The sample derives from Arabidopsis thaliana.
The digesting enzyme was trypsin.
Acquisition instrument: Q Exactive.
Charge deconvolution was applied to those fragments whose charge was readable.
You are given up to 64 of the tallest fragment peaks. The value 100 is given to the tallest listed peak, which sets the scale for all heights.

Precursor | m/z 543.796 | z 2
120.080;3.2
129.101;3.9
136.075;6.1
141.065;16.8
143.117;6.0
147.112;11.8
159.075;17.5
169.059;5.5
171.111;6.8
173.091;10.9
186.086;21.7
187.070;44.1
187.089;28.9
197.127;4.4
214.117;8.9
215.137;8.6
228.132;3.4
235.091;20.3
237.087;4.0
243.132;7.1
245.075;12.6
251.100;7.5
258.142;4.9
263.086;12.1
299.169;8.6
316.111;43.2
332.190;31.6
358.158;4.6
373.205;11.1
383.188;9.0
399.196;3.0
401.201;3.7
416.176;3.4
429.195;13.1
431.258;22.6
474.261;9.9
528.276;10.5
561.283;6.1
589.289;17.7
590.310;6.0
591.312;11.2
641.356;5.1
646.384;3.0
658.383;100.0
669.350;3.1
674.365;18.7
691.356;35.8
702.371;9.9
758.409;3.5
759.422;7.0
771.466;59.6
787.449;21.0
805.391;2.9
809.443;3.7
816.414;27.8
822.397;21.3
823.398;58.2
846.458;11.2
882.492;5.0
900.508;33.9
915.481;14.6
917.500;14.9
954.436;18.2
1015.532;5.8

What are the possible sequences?
ADELINVGQK
Match probability: 0.90

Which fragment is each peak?
658.383 y6
771.466 y7
187.070 b2
316.111 b3
900.508 y8
332.190 y3
431.258 y4
186.086 int GQ
159.075 a2
429.195 b4
245.075 int DE
147.112 y1
528.276 y5-NH3
214.117 int NV
215.137 int EL-CO
243.132 int EL
1015.532 y9
169.059 b2-H2O
641.356 y6-NH3
882.492 y8-H2O
258.142 y2-NH3
358.158 int DEL
129.101 y1-H2O
401.201 a4
228.132 int IN
399.196 int NVGQ

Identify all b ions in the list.
b2, b3 and b4.

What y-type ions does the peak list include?
y1, y3, y4, y6, y7, y8 and y9.

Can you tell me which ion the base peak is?
The peak at m/z 658.383 is assigned to y6, which represents the last 6 residues (INVGQK), charge 1+.